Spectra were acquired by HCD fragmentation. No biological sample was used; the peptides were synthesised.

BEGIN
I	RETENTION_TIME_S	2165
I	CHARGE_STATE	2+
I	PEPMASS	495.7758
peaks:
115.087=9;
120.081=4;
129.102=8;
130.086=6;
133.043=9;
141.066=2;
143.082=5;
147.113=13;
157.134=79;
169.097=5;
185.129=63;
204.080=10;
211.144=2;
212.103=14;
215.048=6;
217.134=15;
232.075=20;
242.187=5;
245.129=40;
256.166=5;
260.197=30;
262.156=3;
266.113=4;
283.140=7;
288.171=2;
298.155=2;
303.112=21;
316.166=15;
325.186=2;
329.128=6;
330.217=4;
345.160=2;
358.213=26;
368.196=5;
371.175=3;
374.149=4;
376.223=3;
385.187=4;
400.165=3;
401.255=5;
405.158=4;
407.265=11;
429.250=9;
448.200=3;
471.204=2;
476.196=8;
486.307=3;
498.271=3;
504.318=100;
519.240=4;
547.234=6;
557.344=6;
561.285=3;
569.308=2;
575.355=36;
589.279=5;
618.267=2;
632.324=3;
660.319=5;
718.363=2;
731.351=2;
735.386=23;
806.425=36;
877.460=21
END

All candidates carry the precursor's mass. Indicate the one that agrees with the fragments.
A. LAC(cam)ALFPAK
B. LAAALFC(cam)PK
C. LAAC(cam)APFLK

Candidate C.

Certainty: near certain, 99%
What each peak is: AA-CO internal 115.087 | Imm-F 120.081 | y1-H2O 129.102 | y1-NH3 130.086 | Imm-C(cam) 133.043 | AA internal 143.082 | y1 147.113 | a2 157.134 | AP internal 169.097 | b2 185.129 | AC(cam)-CO internal 204.080 | PF-CO internal 217.134 | AC(cam) internal 232.075 | y2-H2O 242.187 | PF internal 245.129 | b3 256.166 | y2 260.197 | AAC(cam) internal 303.112 | APF internal 316.166 | C(cam)AP internal 329.128 | PFL internal 358.213 | y6++ 368.196 | AAC(cam)A internal 374.149 | AC(cam)AP internal 400.165 | y3 407.265 | APFL internal 429.250 | C(cam)APF internal 476.196 | y4-H2O 486.307 | y4 504.318 | y5 575.355 | y6-NH3 718.363 | b7 731.351 | y6 735.386 | y7 806.425 | y8 877.460